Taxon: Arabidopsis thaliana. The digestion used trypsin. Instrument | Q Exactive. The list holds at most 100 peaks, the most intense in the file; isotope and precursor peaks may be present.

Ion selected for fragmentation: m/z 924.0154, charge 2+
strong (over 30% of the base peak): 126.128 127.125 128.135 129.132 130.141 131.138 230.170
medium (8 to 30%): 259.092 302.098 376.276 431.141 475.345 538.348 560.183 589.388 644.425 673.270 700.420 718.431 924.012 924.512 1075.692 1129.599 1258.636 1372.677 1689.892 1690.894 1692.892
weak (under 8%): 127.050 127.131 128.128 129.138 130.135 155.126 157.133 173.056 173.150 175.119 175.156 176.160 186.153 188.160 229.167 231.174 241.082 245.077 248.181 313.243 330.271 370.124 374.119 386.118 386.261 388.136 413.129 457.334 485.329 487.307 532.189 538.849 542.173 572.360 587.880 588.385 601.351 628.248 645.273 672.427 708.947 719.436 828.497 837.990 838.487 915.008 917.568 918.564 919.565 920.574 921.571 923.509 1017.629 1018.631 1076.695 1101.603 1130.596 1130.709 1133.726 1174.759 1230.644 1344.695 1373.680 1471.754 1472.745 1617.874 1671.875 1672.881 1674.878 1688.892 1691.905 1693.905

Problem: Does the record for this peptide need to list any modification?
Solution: Affirmative: a TMT 6/10/11-plex tag on K8 and a TMT 6/10/11-plex tag on K12.

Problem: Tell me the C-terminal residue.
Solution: Lysine (K).

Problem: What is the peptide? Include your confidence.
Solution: {"GDEEELVK[TMT6plex]ENVK[TMT6plex]": "firm, 99%"}

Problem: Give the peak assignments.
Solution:
mz,ion
126.128,reporter
129.132,reporter
128.135,reporter
127.125,reporter
130.141,reporter
230.170,cleaved tag
131.138,reporter
924.012,precursor++
376.276,y1+
718.431,y4+
589.388,y3+
924.512,precursor++ M+1
1075.692,y5+
1372.677,b10+
1129.599,b8+
475.345,y2+
302.098,b3+
259.092,int(EE)
560.183,b5+
1258.636,b9+
431.141,b4+
644.425,y7++
700.420,y4-H2O+
673.270,b6+
413.129,b4-H2O+
173.056,b2+
1174.759,y6+
587.880,y6++
129.138,reporter
127.131,reporter
1373.680,b10+ M+1
542.173,b5-H2O+
241.082,int(EE-H2O)
130.135,reporter
601.351,int(K[TMT6plex]EN)
719.436,y4+ M+1
838.487,y10++ M+1
1471.754,b11+
837.990,y10++
128.128,reporter
588.385,y6++ M+1
572.360,y3-NH3+
708.947,y8++
1230.644,a9+
245.077,int(DE)
487.307,int(K[TMT6plex]E)
370.124,int(EEE-H2O)
231.174,cleaved tag M+1
645.273,a6+
1130.596,b8+ M+1
1472.745,b11+ M+1
388.136,int(EEE)
374.119,int(DEE)
457.334,y2-H2O+
532.189,a5+
1101.603,a8+
915.008,precursor-H2O++
1344.695,a10+
1076.695,y5+ M+1

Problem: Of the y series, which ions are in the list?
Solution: y1, y2, y3, y4, y5, y6, y7, y8 and y10.